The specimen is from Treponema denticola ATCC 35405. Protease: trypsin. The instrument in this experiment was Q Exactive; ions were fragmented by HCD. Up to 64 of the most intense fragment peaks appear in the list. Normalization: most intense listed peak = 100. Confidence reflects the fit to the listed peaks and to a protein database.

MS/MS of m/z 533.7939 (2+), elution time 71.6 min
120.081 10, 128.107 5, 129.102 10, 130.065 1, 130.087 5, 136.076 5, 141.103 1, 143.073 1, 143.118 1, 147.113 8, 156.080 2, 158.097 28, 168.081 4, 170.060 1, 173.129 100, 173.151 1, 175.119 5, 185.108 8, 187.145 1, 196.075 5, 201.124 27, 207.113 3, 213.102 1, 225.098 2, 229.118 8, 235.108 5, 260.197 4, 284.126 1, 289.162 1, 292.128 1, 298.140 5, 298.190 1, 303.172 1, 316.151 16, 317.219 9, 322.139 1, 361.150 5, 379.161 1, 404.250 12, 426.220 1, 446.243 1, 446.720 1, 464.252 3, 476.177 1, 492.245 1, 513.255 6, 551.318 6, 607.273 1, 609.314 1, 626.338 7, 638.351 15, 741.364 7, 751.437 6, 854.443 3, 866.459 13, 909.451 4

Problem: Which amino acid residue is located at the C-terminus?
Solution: It is lysine (K).

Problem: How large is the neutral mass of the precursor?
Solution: 1065.573 Da, i.e. (m/z − 1.00728) × 2.

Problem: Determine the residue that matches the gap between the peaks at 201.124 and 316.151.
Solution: The spacing comes out at 115.027. That corresponds to aspartate (D), residue mass 115.027.

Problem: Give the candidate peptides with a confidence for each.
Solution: SLDISFSGLK
P(correct): 99%

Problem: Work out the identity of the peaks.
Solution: 147.113 y_1 +K; 260.197 y_2 +L; 317.219 y_3 +G; 404.250 y_4 +S; 551.318 y_5 +F; 638.351 y_6 +S; 751.437 y_7 +I; 866.459 y_8 +D; 201.124 b_2 +SL; 316.151 b_3 +D; 129.102 y_1-H2O; 130.087 y_1-NH3; 298.140 b_3-H2O; 173.129 a_2; 207.113 internal SF-CO; 229.118 internal LD; 235.108 internal SF; 292.128 internal FSG; 322.139 internal SFS; 379.161 internal SFSG; 120.081 F immonium

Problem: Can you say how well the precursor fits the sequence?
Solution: Compared with the calculated m/z (533.7926), the error amounts to +2.5 ppm.

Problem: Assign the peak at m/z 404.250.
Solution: What appears at m/z 404.250 is y_4, namely the last 4 residues (SGLK), charge 1+.

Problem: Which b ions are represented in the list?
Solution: b2 and b3.

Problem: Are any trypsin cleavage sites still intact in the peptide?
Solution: None.